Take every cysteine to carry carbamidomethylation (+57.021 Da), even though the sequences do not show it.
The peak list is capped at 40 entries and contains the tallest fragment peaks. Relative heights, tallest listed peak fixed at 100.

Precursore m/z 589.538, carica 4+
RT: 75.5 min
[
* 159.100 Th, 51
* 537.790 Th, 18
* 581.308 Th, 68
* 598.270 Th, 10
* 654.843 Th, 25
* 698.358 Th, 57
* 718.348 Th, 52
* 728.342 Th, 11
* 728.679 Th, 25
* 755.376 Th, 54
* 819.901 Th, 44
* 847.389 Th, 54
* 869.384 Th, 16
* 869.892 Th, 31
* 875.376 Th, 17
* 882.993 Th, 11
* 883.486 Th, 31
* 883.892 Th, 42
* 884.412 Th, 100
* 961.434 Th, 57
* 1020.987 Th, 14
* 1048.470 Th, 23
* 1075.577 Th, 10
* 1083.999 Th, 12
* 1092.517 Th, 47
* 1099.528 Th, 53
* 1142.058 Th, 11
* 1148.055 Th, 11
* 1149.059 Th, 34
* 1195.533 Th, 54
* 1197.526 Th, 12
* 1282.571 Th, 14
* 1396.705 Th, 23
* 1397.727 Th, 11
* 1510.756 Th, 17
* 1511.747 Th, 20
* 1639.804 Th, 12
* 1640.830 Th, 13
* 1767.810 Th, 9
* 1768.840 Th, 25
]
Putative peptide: GVSGDREENSFSLNSSISSARR
Posterior probability: 90%
Modifications: none | Bond coverage: 8 of 21 | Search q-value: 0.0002 | From protein: Microtubule-associated protein 2 (Map2, P20357) | Protein's organism: Mus musculus | Precursor neutral mass: 2354.123 Da
Peaks accounted for: z11^2 581.31; c9 961.43; z13^2 698.36; c8 847.39; z14^2 755.38; c11 1195.53; c21^2 1099.53; c7 718.35; z1 159.10; z15^2 819.90; z16+1 1768.84; z20^3+i 728.68; z12^2 654.84; c10 1048.47; z14+1+i 1511.75; z10^2 537.79; z14+1 1510.76; c12 1282.57; z15+1 1639.80; z20^3 728.34; z10+1 1075.58; c11^2 598.27

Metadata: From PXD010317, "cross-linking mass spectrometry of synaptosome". Species: Mus musculus. Recorded for this sample: run type: fraction series; strain: C57BL/6; material: hippocampus; extract: synaptosome fraction; treatment: DSSO cross-linking; fraction: SCX fraction 19. Enzymatic digestion was performed using trypsin. The fragmentation method was ETD, and the measurements were made on LTQ Orbitrap Elite.